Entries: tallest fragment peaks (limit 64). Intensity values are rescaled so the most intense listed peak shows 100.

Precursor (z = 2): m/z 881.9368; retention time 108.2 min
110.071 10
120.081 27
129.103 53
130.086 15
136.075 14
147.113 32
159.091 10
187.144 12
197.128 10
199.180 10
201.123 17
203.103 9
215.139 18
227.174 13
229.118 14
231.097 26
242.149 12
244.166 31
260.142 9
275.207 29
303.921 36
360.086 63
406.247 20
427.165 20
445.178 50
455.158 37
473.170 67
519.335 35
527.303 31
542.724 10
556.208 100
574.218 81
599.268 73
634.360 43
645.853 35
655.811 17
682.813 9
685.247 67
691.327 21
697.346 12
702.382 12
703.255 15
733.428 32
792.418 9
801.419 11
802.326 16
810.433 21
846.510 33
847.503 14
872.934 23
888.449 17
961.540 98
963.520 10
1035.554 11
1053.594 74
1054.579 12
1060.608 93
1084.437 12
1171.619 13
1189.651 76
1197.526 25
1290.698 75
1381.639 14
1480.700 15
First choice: C(pyrocam)DTLTEVDLVDLMKK
Confidence: good, 90%
Theoretical neutral mass: 1761.8529 Da
Bonds covered: 13 of 14
Protein match: Carbonyl reductase [NADPH] 3 (Cbr3, Q8K354)
Position in protein: 160-174
Protein's organism: Mus musculus
Order taken from the database: D2-T3
Identified fragments:
110.071 10 unassigned
120.081 27 unassigned
129.103 53 y1-H2O
130.086 15 y1-NH3
136.075 14 unassigned
147.113 32 y1
159.091 10 unassigned
187.144 12 TL-CO internal
197.128 10 TL-H2O internal
199.180 10 unassigned
201.123 17 EV-CO internal
203.103 9 TE-CO internal
215.139 18 TL internal
227.174 13 unassigned
229.118 14 EV internal
231.097 26 TE internal
242.149 12 unassigned
244.166 31 unassigned
260.142 9 MK internal
275.207 29 y2
303.921 36 unassigned
360.086 63 b3
406.247 20 y3
427.165 20 unassigned
445.178 50 a4
455.158 37 b4-H2O
473.170 67 b4
519.335 35 y4
527.303 31 unassigned
542.724 10 unassigned
556.208 100 b5-H2O
574.218 81 b5
599.268 73 unassigned
634.360 43 y5
645.853 35 y11^2+
655.811 17 unassigned
682.813 9 unassigned
685.247 67 b6-H2O
691.327 21 unassigned
697.346 12 unassigned
702.382 12 unassigned
703.255 15 b6
733.428 32 y6
792.418 9 unassigned
801.419 11 unassigned
802.326 16 b7
810.433 21 y14^2+
846.510 33 y7
847.503 14 unassigned
872.934 23 prec-H2O^2+
888.449 17 unassigned
961.540 98 y8
963.520 10 unassigned
1035.554 11 unassigned
1053.594 74 unassigned
1054.579 12 unassigned
1060.608 93 y9
1084.437 12 unassigned
1171.619 13 unassigned
1189.651 76 y10
1197.526 25 unassigned
1290.698 75 y11
1381.639 14 unassigned
1480.700 15 unassigned

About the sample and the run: Origin (species): Mus musculus. Recorded for this sample: genotype: wild type; health: healthy. The digest was prepared with trypsin. The fragmentation method was HCD, and the measurements were made on Q Exactive HF-X.